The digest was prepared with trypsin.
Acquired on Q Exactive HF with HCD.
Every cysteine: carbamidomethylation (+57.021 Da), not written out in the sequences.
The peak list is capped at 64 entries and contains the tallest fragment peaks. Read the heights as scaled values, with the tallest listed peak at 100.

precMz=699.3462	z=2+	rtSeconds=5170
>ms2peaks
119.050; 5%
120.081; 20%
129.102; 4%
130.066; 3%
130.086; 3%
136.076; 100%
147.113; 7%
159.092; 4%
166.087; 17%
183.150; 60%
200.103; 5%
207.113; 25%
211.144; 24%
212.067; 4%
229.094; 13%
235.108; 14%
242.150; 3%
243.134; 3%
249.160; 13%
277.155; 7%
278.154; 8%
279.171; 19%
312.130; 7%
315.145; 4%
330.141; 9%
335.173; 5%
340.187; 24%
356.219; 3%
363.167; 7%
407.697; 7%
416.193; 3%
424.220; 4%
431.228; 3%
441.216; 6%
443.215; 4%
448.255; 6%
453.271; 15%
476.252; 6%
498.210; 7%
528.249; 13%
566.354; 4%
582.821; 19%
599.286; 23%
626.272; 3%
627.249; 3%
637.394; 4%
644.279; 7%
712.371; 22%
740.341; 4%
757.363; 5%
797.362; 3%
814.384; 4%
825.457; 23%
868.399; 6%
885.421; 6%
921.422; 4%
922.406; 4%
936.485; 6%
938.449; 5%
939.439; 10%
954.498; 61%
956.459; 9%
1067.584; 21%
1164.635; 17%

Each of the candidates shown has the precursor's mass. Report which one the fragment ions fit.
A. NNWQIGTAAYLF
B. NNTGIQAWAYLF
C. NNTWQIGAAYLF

Selected: C, NNTWQIGAAYLF.

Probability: 99%
Annotated peaks: 136.076 (immonium Y) | 120.081 (immonium F) | 279.171 (y2) | 166.087 (y1) | 229.094 (b2) | 939.439 (b9-NH3) | 330.141 (b3) | 956.459 (b9) | 312.130 (b3-H2O) | 498.210 (b4-H2O) | 644.279 (b5) | 363.167 (int GAAY) | 868.399 (b8-NH3) | 885.421 (b8) | 200.103 (int GAA) | 757.363 (b6) | 938.449 (b9-H2O) | 212.067 (b2-NH3) | 814.384 (b7) | 159.092 (immonium W) | 740.341 (b6-NH3) | 626.272 (b5-H2O) | 627.249 (b5-NH3) | 242.150 (int IGA) | 416.193 (int TWQ) | 797.362 (b7-NH3)